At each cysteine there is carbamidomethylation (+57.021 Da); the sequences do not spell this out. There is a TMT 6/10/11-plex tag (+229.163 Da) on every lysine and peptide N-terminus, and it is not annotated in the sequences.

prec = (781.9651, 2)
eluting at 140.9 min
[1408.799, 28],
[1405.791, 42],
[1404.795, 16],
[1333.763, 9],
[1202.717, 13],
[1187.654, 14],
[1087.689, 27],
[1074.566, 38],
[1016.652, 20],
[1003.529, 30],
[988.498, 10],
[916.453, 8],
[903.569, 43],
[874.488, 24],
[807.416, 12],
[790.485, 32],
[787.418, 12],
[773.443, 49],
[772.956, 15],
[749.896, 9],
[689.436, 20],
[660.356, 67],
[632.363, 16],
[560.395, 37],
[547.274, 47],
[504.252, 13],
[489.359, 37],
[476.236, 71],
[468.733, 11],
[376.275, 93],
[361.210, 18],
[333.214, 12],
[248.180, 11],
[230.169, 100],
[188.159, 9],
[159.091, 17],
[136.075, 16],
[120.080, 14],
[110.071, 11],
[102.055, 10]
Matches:
1) MDAILTEAIK (confident)
Modifications: only the fixed ones
Elemental formula: C64[13C]8H125N13[15N]2O20S
Monoisotopic mass: 1561.9155 Da
Explained intensity: 77%
Backbone bonds with an ion: 9 of 9
Protein match: Heterochromatin protein 1-binding protein 3 (HP1BP3, A0ABI8A7Z1)
Taxon: Felis catus
Neutral mass: 1561.916 Da
Peak labels:
- 102.055: imm. E
- 230.169: cleaved tag
- 333.214: a1
- 361.210: b1
- 376.275: y1
- 476.236: b2
- 489.359: y2
- 547.274: b3
- 560.395: y3
- 632.363: a4
- 660.356: b4
- 689.436: y4
- 772.956: precursor-H2O++
- 773.443: b5
- 790.485: y5
- 874.488: b6
- 903.569: y6
- 1003.529: b7
- 1016.652: y7
- 1074.566: b8
- 1087.689: y8
- 1187.654: b9
- 1202.717: y9

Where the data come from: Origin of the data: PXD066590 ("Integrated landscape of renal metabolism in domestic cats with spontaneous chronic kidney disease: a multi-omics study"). Organism: Felis catus. Proteins were subjected to digestion with trypsin. The mass spectrometer was Orbitrap Fusion Lumos.